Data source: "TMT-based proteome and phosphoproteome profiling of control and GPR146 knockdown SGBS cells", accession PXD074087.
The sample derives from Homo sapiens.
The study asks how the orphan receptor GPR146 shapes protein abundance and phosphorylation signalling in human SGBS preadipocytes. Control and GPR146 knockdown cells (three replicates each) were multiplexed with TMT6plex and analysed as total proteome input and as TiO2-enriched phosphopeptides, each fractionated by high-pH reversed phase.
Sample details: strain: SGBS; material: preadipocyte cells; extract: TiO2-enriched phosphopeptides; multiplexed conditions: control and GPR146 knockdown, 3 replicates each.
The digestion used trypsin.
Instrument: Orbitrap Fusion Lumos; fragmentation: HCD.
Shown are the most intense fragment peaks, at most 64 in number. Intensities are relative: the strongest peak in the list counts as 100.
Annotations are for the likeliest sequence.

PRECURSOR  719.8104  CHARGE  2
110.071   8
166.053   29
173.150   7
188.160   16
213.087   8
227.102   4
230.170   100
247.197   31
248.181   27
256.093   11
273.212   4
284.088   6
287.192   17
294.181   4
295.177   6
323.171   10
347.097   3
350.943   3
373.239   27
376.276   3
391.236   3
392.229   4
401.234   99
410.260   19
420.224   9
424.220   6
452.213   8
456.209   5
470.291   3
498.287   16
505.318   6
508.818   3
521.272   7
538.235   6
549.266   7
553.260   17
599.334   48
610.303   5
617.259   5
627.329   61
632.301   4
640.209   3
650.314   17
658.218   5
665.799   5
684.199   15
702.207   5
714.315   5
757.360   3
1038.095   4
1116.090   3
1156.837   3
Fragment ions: y1 at 166.053 | b1 at 287.192 | b2 at 401.234 | b3 at 498.287 | b4 at 627.329 | y6-H3PO4 at 617.259 | y7-H3PO4 at 714.315 | b4-NH3 at 610.303 | a2 at 373.239 | a3 at 470.291 | a4 at 599.334 | internal PPV at 294.181 | intact tag at 230.170
First choice: [TMT6plex]-GNPEPPVS[Phospho]GEM[Oxidation] (0.99)
Theoretical neutral mass: 1437.6050 Da | Precursor error: +0.9 ppm | Share of listed intensity explained: 57% | Backbone bonds with an ion: 5 of 10 | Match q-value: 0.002 | Organism: Homo sapiens | Measured neutral mass: 1437.606 Da | Peptide ends: one end was not made by the enzyme | Residues whose order the peaks leave open: P5-E10